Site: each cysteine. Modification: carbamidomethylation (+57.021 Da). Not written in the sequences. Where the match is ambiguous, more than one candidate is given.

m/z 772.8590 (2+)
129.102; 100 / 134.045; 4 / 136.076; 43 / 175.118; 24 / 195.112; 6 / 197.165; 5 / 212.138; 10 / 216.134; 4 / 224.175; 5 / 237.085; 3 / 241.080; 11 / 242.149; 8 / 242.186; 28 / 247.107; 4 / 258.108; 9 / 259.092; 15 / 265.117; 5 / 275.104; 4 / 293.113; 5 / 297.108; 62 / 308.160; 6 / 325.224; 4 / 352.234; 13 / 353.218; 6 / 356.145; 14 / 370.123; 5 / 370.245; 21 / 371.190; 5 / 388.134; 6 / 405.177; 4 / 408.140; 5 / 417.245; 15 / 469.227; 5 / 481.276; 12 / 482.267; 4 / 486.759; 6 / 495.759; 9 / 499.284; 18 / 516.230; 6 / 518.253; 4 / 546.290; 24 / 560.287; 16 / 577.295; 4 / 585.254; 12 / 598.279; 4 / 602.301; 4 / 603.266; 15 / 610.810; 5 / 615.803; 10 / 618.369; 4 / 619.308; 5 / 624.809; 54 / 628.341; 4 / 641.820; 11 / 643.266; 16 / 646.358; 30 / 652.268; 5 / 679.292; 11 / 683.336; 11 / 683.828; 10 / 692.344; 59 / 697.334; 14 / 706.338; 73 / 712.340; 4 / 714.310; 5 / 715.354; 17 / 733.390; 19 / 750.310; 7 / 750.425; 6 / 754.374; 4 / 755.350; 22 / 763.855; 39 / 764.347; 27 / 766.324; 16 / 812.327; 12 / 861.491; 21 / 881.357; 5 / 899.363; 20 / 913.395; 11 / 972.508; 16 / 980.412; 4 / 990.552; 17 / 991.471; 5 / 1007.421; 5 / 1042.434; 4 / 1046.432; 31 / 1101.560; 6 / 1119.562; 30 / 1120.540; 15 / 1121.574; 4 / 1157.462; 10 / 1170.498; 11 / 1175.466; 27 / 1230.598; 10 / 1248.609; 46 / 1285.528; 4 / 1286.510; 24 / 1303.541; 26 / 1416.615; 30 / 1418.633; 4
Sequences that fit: {"KLQEFSKEEEYD": "very strong, 99%"}
Calculated monoisotopic mass: 1543.7042 Da | Bonds covered: 11 of 11 | Measured neutral mass: 1543.703 Da | Stretches of unproven order: none
Explained peaks: y(1) = 134.045; immonium Y = 136.076; internal SK = 216.134; b(2)-H2O = 224.175; internal EE-H2O = 241.080; internal LQ = 242.149; b(2) = 242.186; internal QE = 258.108; internal EE = 259.092; internal EY-CO = 265.117; internal EY-H2O = 275.104; internal EY = 293.113; y(2) = 297.108; b(3)-H2O = 352.234; b(3)-NH3 = 353.218; internal EEE-H2O = 370.123; b(3) = 370.245; internal LQE = 371.190; internal EEE = 388.134; internal QEF = 405.177; y(3)-H2O = 408.140; b(4)-H2O = 481.276; b(4)-NH3 = 482.267; b(8)-H2O++ = 486.759; b(8)++ = 495.759; b(4) = 499.284; internal KEEE = 516.230; b(9)++ = 560.287; b(10)-H2O++ = 615.803; b(10)++ = 624.809; b(5)-H2O = 628.341; y(10)-H2O++ = 643.266; b(5) = 646.358; y(10)++ = 652.268; b(11)-H2O++ = 697.334; b(11)++ = 706.338; b(6) = 733.390; parent-H2O++ = 763.855; parent-NH3++ = 764.347; y(6) = 812.327; b(7) = 861.491; y(7)-H2O = 881.357; y(7) = 899.363; b(8)-H2O = 972.508; y(8) = 1046.432; b(9)-H2O = 1101.560; b(9) = 1119.562; y(9)-H2O = 1157.462; y(9) = 1175.466; b(10)-H2O = 1230.598; b(10) = 1248.609; y(10)-H2O = 1285.528; y(10)-NH3 = 1286.510; y(10) = 1303.541; y(11) = 1416.615

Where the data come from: Sampled organism(s): Homo sapiens. These are HCD spectra.